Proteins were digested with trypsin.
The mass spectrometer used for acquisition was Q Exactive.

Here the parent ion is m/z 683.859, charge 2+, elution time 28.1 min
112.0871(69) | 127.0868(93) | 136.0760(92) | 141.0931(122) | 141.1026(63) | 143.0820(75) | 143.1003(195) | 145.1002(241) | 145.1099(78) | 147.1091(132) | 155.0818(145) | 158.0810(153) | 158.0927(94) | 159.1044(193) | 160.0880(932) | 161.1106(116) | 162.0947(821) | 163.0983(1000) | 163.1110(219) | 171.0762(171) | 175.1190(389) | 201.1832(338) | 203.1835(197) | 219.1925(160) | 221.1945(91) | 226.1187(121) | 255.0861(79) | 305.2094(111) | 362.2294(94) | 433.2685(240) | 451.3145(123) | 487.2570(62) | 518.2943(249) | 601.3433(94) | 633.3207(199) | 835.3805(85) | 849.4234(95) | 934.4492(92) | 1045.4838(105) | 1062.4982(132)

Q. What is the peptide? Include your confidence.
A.
#1 (+304.21)-QVSDDLTER (99%)

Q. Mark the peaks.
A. 175.1190 y1, 518.2943 y4, 433.2685 b1, 633.3207 y5, 849.4234 b5, 158.0927 y1-NH3, 934.4492 y8, 835.3805 y7, 112.0871 immonium R-NH3

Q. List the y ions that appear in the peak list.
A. y1, y4, y5, y7 and y8.